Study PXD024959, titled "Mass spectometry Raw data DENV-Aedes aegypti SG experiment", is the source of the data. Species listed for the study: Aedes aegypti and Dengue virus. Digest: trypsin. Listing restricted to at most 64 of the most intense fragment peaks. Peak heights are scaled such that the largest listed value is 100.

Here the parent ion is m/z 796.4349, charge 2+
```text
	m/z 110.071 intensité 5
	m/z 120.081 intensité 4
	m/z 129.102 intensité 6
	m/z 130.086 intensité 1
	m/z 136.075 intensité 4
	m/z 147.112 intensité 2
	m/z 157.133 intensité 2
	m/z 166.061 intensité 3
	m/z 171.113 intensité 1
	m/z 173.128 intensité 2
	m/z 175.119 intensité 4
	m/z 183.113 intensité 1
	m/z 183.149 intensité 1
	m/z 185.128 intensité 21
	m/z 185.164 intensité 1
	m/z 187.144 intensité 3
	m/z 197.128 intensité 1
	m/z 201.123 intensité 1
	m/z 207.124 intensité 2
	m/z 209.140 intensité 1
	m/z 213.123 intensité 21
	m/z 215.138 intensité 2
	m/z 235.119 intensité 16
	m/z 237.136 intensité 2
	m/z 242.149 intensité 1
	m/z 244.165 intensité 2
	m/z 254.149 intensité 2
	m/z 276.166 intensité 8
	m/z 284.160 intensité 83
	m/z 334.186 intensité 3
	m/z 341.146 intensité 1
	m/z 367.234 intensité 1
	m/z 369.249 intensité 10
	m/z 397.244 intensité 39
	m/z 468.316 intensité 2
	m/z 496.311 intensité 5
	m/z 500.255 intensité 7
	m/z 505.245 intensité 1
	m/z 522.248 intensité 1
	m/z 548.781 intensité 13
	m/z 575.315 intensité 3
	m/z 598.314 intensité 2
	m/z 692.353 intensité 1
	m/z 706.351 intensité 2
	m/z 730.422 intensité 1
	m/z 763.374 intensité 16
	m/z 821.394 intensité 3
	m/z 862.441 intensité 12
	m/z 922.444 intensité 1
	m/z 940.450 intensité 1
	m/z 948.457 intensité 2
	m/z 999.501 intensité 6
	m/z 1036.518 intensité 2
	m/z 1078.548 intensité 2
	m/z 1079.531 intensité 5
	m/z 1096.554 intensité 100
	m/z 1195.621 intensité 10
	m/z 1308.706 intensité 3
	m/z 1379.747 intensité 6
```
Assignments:
- 1096.55: y10
- 284.16: b3
- 397.24: b4
- 213.12: b2
- 185.13: a2
- 763.37: y7
- 235.12: int PH
- 548.78: y10^2+
- 862.44: y8
- 369.25: a4
- 1195.62: y11
- 276.17: y2
- 500.26: y9^2+
- 999.50: y9
- 1379.75: y13
- 1079.53: y10-NH3
- 496.31: b5
- 110.07: imm H
- 175.12: y1
- 334.19: int VPH
- 1308.71: y12
- 575.32: y5
- 706.35: y6
- 468.32: a5
- 207.12: int PH-CO
- 1078.55: y10-H2O
- 237.14: int HV
- 598.31: y11^2+
- 209.14: int HV-CO
- 730.42: b7
- 197.13: int VP
- 522.25: int PHVGM
- 171.11: int VA
Possible peptides:
1. (+26.02)-SVALVPHVGMGLETR: very likely
Theoretical neutral mass: 1590.8552 Da
Precursor mass error: +0.0 ppm
Explained intensity: 89%
Backbone bonds with an ion: 11 of 14
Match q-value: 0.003
Precursor neutral mass: 1590.855 Da
Residues whose order the peaks leave open: S1-V2, G11-E13